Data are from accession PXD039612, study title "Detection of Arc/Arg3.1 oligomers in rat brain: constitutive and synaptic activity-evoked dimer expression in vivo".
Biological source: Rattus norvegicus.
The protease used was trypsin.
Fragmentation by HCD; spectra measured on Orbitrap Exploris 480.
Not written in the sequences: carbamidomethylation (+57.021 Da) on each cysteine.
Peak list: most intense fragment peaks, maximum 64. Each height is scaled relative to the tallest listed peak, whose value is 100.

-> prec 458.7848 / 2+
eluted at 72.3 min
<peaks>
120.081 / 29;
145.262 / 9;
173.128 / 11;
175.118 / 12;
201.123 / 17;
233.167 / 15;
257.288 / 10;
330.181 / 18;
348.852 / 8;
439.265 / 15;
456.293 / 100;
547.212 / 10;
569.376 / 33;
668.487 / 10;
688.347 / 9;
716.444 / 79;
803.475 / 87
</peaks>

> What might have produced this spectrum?
* ISFLPLAR (near certain, 99%)

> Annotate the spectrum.
120.081 = immonium F, 173.128 = a2, 175.118 = y1, 201.123 = b2, 330.181 = b3-H2O, 439.265 = y4-NH3, 456.293 = y4, 569.376 = y5, 716.444 = y6, 803.475 = y7

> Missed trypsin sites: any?
Count: 0.

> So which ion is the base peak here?
It is y4 at m/z 456.293: the last 4 residues (PLAR), charge 1+.